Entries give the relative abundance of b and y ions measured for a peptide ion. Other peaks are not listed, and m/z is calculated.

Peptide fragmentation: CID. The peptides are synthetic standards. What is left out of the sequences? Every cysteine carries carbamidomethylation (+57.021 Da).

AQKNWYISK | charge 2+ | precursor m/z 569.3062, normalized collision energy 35
200.1030	220	b2+
234.1448	326	y2+
328.1979	45	b3+
347.2289	166	y3+
396.1954	14	b6++
442.2408	163	b4+
452.7374	18	b7++
469.7584	929	y7++
496.2534	44	b8++
510.2922	273	y4+
533.7877	156	y8++
628.3202	92	b5+
696.3715	328	y5+
791.3835	119	b6+
810.4145	999	y6+
904.4676	301	b7+
938.5094	880	y7+
991.4996	150	b8+
1066.5680	1	y8+

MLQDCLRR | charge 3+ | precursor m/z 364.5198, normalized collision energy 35
166.1137	1	y2++
175.1190	7	y1+
222.6557	3	y3++
245.1318	142	b2+
302.6710	127	y4++
331.2201	1	y2+
360.1845	15	y5++
373.1904	9	b3+
424.2138	949	y6++
444.3041	1	y3+
459.2202	2	b7++
480.7558	999	y7++
488.2173	13	b4+
604.3348	1	y4+
648.2480	1	b5+

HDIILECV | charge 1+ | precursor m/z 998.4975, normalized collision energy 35
366.1772	182	b3+
407.1595	22	y3+
479.2613	406	b4+
520.2436	34	y4+
592.3453	416	b5+
633.3276	69	y5+
721.3879	999	b6+
746.4117	45	y6+
861.4387	8	y7+
881.4186	710	b7+

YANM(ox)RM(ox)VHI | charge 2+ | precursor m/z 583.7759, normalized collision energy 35
235.1077	13	b2+
258.1360	1	y4++
269.1608	152	y2+
326.6472	2	b5++
349.1506	12	b3+
368.2292	19	y3+
400.1649	13	b6++
409.7042	15	y6++
449.6991	8	b7++
466.7257	117	y7++
496.1860	42	b4+
502.2442	55	y8++
515.2646	20	y4+
518.2286	999	b8++
652.2872	17	b5+
671.3657	20	y5+
799.3226	24	b6+
818.4011	12	y6+
898.3910	248	b7+
932.4441	16	y7+
1003.4812	2	y8+
1035.4498	11	b8+

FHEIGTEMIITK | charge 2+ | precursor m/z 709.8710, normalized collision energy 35
248.1605	44	y2+
285.1346	503	b2+
343.1689	3	b6++
361.2445	54	y3+
407.6901	3	b7++
414.1772	444	b3+
418.2333	2	y7++
446.7440	1	y8++
473.2104	1	b8++
474.3286	24	y4+
527.2612	197	b4+
529.7524	4	b9++
567.8074	6	y10++
584.2827	125	b5+
586.2944	15	b10++
605.3691	55	y5+
636.3369	215	y11++
636.8183	92	b11++
685.3304	30	b6+
734.4117	38	y6+
814.3730	39	b7+
835.4594	115	y7+
892.4808	561	y8+
945.4135	45	b8+
1005.5649	539	y9+
1058.4976	122	b9+
1134.6075	999	y10+
1171.5817	122	b10+
1271.6664	99	y11+
1272.6293	98	b11+

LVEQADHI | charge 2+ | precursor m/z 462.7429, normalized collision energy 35
213.1598	347	b2+
228.1161	1	y4++
269.1608	24	y2+
292.1454	1	y5++
342.2024	68	b3+
356.6667	94	y6++
384.1878	79	y3+
397.1956	47	b7++
406.2009	54	y7++
455.2249	107	y4+
470.2609	11	b4+
541.2980	33	b5+
583.2834	116	y5+
656.3250	17	b6+
712.3260	999	y6+
793.3839	20	b7+
811.3945	44	y7+

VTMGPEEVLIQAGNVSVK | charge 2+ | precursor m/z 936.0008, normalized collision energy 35
332.1638	5	b3+
333.2133	156	y3+
389.1853	24	b4+
432.2816	107	y4+
546.3246	167	y5+
564.3428	14	y11++
603.3461	480	y6+
615.2807	43	b6+
628.8641	5	y12++
674.3832	652	y7+
741.9117	143	y14++
744.3232	117	b7+
770.4225	160	y15++
802.4418	999	y8+
835.9427	355	y16++
843.3917	263	b8+
886.4666	69	y17++
915.5258	792	y9+
956.4758	206	b9+
1028.6099	822	y10+
1069.5598	399	b10+
1127.6783	338	y11+
1197.6184	343	b11+
1256.7208	175	y12+
1268.6555	294	b12+
1325.6770	452	b13+
1385.7634	6	y13+
1439.7198	73	b14+
1482.8163	183	y14+
1538.7883	517	b15+
1539.8376	165	y15+
1625.8203	91	b16+
1670.8782	29	y16+
1724.8888	128	b17+

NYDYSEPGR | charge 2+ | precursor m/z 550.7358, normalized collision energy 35
175.1190	12	y1+
232.1404	11	y2+
273.1375	1	y5++
278.1135	393	b2+
329.1932	474	y3+
354.6692	3	y6++
393.1405	189	b3+
412.1827	3	y7++
458.2358	155	y4+
493.7143	71	y8++
545.2678	249	y5+
556.2038	8	b4+
643.2358	80	b5+
708.3311	291	y6+
772.2784	167	b6+
823.3581	999	y7+
869.3312	3	b7+
926.3527	5	b8+
986.4214	5	y8+

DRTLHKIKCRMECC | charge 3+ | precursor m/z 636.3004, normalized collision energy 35
179.0485	25	y1+
187.0951	36	b3++
272.1353	64	b2+
312.1666	41	b5++
339.0791	212	y2+
373.1830	42	b3+
376.2141	814	b6++
378.1353	19	y5++
432.7561	636	b7++
458.1506	84	y6++
468.1217	83	y3+
486.2671	199	b4+
496.8036	195	b8++
522.1981	544	y7++
578.7401	948	y8++
623.3260	931	b5+
642.7876	72	y9++
654.8695	112	b10++
711.3171	535	y10++
720.3898	237	b11++
751.4210	436	b6+
755.2633	228	y5+
767.8591	126	y11++
784.9111	999	b12++
818.3829	303	y12++
864.5050	379	b7+
864.9264	379	b13++
896.4335	32	y13++
915.2940	781	y6+
992.6000	11	b8+
1043.3889	795	y7+
1152.6306	2	b9+
1156.4730	362	y8+
1284.5680	27	y9+

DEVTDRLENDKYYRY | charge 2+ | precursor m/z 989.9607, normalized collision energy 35
338.1823	15	y2+
344.1452	4	b3+
415.2061	1	b7++
445.1929	4	b4+
479.7274	1	b8++
501.2456	28	y3+
511.2405	2	y7++
560.2198	3	b5+
575.7618	4	y8++
594.2624	10	b10++
632.3038	6	y9++
658.3099	1	b11++
664.3090	57	y4+
710.3544	621	y10++
716.3210	41	b6+
739.8416	15	b12++
767.8679	19	y11++
792.4039	999	y5+
818.3917	17	y12++
821.3732	14	b13++
829.4050	25	b7+
867.9259	335	y13++
899.4238	317	b14++
907.4308	36	y6+
932.4472	931	y14++
958.4476	138	b8+
1021.4738	134	y7+
1072.4906	149	b9+
1150.5164	39	y8+
1187.5175	819	b10+
1263.6005	80	y9+
1315.6124	35	b11+
1419.7015	2	y10+
1478.6758	16	b12+
1534.7285	1	y11+
1635.7761	1	y12+
1641.7391	13	b13+